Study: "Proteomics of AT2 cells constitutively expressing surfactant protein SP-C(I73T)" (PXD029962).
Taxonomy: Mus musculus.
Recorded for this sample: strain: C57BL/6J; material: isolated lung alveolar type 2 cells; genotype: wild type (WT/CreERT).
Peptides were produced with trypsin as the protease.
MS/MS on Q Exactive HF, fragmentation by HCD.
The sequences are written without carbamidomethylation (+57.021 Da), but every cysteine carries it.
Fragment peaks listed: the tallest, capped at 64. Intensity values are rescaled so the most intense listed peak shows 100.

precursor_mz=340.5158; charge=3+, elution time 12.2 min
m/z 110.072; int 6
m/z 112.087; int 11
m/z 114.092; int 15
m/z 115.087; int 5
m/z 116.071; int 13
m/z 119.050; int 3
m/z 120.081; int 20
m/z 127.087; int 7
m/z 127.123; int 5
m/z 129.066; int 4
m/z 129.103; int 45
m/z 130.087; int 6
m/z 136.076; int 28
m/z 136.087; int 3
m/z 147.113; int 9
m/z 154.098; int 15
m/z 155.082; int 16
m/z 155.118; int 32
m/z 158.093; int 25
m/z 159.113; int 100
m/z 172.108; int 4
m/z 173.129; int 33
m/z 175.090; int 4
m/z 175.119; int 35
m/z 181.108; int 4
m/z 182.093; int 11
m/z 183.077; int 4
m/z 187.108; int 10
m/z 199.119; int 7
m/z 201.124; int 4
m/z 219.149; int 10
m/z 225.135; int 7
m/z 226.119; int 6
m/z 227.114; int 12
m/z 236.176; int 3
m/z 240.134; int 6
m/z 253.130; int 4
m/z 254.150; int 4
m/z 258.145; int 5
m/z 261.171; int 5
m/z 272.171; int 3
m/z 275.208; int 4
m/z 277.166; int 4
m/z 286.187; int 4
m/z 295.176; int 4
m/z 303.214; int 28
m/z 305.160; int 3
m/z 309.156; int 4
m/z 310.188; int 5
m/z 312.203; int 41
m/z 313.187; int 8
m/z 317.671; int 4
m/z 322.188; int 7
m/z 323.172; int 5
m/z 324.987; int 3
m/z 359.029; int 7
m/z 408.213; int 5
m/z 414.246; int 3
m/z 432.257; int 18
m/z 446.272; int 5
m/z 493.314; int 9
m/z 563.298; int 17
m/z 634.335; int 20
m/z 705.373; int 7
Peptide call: SVQAAMEKR (99%)
Elemental formula: C41H74N14O14S; Calculated mass: 1018.5230 Da; Mass error: +2.6 ppm; Matched intensity: 38%; Residues whose order the peaks leave open: S1-V2
Fragment assignments:
m/z 110.072; int 6; id ?
m/z 112.087; int 11; id imm R-NH3
m/z 114.092; int 15; id ?
m/z 115.087; int 5; id ?
m/z 116.071; int 13; id ?
m/z 119.050; int 3; id ?
m/z 120.081; int 20; id ?
m/z 127.087; int 7; id ?
m/z 127.123; int 5; id ?
m/z 129.066; int 4; id ?
m/z 129.103; int 45; id ?
m/z 130.087; int 6; id ?
m/z 136.076; int 28; id ?
m/z 136.087; int 3; id ?
m/z 147.113; int 9; id ?
m/z 154.098; int 15; id ?
m/z 155.082; int 16; id ?
m/z 155.118; int 32; id ?
m/z 158.093; int 25; id y1-NH3
m/z 159.113; int 100; id a2
m/z 172.108; int 4; id ?
m/z 173.129; int 33; id ?
m/z 175.090; int 4; id ?
m/z 175.119; int 35; id y1
m/z 181.108; int 4; id ?
m/z 182.093; int 11; id ?
m/z 183.077; int 4; id ?
m/z 187.108; int 10; id b2
m/z 199.119; int 7; id ?
m/z 201.124; int 4; id ?
m/z 219.149; int 10; id ?
m/z 225.135; int 7; id ?
m/z 226.119; int 6; id ?
m/z 227.114; int 12; id ?
m/z 236.176; int 3; id ?
m/z 240.134; int 6; id ?
m/z 253.130; int 4; id ?
m/z 254.150; int 4; id ?
m/z 258.145; int 5; id ?
m/z 261.171; int 5; id ?
m/z 272.171; int 3; id ?
m/z 275.208; int 4; id ?
m/z 277.166; int 4; id ?
m/z 286.187; int 4; id y2-NH3
m/z 295.176; int 4; id ?
m/z 303.214; int 28; id y2
m/z 305.160; int 3; id ?
m/z 309.156; int 4; id y5-NH3^2
m/z 310.188; int 5; id ?
m/z 312.203; int 41; id ?
m/z 313.187; int 8; id ?
m/z 317.671; int 4; id y5^2
m/z 322.188; int 7; id ?
m/z 323.172; int 5; id ?
m/z 324.987; int 3; id ?
m/z 359.029; int 7; id ?
m/z 408.213; int 5; id y7-H2O^2
m/z 414.246; int 3; id y3-H2O
m/z 432.257; int 18; id y3
m/z 446.272; int 5; id ?
m/z 493.314; int 9; id ?
m/z 563.298; int 17; id y4
m/z 634.335; int 20; id y5
m/z 705.373; int 7; id y6